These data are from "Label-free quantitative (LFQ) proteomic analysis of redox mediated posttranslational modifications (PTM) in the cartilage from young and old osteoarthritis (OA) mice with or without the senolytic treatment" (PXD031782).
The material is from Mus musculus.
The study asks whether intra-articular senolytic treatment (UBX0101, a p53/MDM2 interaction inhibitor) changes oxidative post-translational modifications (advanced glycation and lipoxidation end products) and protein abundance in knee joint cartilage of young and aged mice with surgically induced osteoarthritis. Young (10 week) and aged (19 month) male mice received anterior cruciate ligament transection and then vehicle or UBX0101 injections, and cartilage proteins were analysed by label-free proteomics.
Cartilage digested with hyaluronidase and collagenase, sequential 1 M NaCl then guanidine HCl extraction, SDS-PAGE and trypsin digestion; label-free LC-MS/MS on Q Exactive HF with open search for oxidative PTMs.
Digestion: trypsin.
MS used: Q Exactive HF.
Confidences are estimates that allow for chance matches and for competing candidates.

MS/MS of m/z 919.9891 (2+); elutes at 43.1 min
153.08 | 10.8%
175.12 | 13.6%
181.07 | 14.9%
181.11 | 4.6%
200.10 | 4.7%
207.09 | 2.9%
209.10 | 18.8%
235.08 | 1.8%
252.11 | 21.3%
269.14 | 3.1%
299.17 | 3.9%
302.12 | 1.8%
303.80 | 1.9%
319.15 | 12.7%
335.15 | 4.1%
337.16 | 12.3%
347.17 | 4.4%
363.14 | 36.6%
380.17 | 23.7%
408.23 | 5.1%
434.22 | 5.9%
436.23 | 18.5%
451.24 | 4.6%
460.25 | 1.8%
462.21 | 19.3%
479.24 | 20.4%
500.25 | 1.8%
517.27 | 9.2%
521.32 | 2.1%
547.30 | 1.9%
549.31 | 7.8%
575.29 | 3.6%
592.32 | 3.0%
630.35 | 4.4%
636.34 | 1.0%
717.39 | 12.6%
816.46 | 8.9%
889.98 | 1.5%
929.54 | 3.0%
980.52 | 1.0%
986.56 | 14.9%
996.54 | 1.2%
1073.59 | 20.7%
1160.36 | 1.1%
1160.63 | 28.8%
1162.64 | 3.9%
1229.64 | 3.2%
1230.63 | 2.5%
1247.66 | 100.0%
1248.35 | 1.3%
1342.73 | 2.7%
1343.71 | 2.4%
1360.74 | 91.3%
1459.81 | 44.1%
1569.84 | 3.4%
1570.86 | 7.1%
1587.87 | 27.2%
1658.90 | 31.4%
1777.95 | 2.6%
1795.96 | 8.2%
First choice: (carb)-HAQVISSSGIVSLGIGDR (highly likely)
Elemental formula: C77H131N25O27
Calculated monoisotopic mass: 1837.9646 Da
Error: -0.5 ppm
Share of listed intensity explained: 81%
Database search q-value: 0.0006
Protein match: Collagen alpha-3(VI) chain (Col6a3, E9PWQ3)
Residues: 1556-1573
Taxon: Mus musculus
Neutral mass: 1837.964 Da
Interpreted peaks:
a1	153.08
y1	175.12
b1	181.07
internal AQ	200.10
b2	252.11
internal AQV	299.17
y3	347.17
b3-NH3	363.14
b3	380.17
a4	451.24
y4	460.25
b4-NH3	462.21
b4	479.24
y5-NH3	500.25
y5	517.27
b5-NH3	575.29
b5	592.32
y6	630.35
y7	717.39
y8	816.46
y9	929.54
y10	986.56
y11	1073.59
y12	1160.63
y13-H2O	1229.64
y13-NH3	1230.63
y13	1247.66
y14-H2O	1342.73
y14-NH3	1343.71
y14	1360.74
y15	1459.81
y16	1587.87
y17	1658.90